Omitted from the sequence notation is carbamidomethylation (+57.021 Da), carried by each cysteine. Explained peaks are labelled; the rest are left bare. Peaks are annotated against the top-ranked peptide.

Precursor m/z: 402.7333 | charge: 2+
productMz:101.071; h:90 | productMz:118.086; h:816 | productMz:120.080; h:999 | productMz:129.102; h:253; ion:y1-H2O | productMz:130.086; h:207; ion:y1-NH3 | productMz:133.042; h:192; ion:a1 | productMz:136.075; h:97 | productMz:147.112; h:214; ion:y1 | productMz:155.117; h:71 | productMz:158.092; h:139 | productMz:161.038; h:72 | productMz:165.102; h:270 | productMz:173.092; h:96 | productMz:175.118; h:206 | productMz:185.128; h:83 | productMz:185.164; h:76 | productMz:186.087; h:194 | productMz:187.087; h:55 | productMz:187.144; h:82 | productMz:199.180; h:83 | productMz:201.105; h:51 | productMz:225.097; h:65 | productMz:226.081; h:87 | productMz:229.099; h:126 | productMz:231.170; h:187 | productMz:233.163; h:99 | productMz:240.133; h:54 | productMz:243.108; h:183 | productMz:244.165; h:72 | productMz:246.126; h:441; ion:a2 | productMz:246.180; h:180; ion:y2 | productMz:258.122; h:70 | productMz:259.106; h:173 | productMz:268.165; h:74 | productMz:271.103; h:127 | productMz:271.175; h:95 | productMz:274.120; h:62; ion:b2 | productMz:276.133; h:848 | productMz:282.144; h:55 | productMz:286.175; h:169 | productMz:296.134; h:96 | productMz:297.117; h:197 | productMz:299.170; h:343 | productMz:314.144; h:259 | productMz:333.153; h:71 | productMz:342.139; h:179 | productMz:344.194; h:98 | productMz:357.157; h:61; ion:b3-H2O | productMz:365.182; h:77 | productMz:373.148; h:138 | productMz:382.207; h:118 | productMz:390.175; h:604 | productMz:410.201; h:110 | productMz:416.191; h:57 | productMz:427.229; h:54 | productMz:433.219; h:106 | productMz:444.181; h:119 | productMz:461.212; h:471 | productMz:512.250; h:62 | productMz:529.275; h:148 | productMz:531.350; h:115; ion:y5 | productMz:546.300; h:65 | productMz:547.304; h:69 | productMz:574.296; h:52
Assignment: CLTAIVK
Posterior probability: 0.90
Competing matches: none
Calculated monoisotopic mass: 803.4575 Da; Precursor error: -6.8 ppm; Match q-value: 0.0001; Protein: Annexin A1 (ANXA1, P04083); Measured neutral mass: 803.452 Da

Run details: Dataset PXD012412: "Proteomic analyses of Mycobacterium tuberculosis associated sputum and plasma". The study covers Mycobacterium tuberculosis and Homo sapiens. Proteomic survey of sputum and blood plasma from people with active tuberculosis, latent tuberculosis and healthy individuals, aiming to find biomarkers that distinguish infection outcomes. Sample details: extract: FASP tryptic digest. The digestion used trypsin. Fragment spectra were generated by HCD and measured on Q Exactive.